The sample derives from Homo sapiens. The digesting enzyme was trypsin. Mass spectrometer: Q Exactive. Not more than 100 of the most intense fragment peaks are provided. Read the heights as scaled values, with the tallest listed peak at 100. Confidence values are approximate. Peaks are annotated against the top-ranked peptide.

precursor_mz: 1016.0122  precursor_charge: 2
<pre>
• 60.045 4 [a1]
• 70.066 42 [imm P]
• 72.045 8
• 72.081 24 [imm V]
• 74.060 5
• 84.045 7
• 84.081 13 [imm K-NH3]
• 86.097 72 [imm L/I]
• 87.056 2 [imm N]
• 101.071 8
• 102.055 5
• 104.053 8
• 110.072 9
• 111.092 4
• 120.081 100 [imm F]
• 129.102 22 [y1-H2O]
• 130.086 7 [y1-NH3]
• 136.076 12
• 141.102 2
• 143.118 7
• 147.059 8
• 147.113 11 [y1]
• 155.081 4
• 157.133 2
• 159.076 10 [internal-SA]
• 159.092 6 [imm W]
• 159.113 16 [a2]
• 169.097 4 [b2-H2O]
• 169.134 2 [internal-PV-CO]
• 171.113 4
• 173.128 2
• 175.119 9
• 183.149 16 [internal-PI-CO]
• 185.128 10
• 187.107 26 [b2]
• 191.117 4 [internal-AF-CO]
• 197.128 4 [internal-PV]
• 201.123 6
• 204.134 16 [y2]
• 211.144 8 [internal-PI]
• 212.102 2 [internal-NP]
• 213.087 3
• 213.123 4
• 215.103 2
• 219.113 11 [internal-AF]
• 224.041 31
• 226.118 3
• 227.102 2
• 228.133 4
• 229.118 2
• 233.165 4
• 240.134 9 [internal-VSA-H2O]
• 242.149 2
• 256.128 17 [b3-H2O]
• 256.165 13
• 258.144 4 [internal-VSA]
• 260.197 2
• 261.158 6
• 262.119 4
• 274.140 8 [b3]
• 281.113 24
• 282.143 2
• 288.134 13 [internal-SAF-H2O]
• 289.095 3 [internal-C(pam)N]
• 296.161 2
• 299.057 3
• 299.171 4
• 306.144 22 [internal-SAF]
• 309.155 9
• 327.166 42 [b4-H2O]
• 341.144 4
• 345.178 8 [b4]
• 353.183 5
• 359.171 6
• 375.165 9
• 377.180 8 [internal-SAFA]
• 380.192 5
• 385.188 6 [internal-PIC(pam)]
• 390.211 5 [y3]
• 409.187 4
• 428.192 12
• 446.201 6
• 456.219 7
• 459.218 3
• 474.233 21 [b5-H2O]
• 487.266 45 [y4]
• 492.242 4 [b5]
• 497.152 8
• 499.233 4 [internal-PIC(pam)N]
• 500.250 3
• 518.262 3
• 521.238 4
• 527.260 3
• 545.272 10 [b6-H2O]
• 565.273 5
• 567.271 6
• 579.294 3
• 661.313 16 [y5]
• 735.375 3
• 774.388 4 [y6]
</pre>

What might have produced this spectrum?
SVSAFAPIC(pam)NPVLC(pam)PWGK (confidence 99%)

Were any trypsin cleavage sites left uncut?
No missed cleavages.

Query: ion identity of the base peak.
The ion imm F gives the peak at m/z 120.081; it corresponds to the immonium ion of phenylalanine.